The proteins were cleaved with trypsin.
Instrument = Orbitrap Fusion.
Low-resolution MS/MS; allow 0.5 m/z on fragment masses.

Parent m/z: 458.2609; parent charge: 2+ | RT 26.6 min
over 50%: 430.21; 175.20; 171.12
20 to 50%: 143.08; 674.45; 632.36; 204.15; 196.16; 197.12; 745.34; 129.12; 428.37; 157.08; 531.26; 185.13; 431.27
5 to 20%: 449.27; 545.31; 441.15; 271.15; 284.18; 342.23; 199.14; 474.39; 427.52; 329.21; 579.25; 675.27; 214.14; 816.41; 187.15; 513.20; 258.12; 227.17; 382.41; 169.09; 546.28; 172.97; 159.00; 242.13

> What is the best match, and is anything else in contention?
VALTTPEGK
Posterior probability: 99%

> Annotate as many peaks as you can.
mz,ion
129.12,y1-H2O
143.08,a2
171.12,b2
204.15,y2
284.18,b3
430.21,y4
431.27,y4 M+1
449.27,precursor-H2O^2
513.20,y5-H2O
531.26,y5
632.36,y6
745.34,y7
816.41,y8

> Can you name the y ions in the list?
y2, y4, y5, y6, y7 and y8.

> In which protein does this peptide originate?
Mycothiol-dependent maleylpyruvate isomerase metal-binding domain-containing protein (MSMEG_0703, A0QQC2), residues 148 to 156.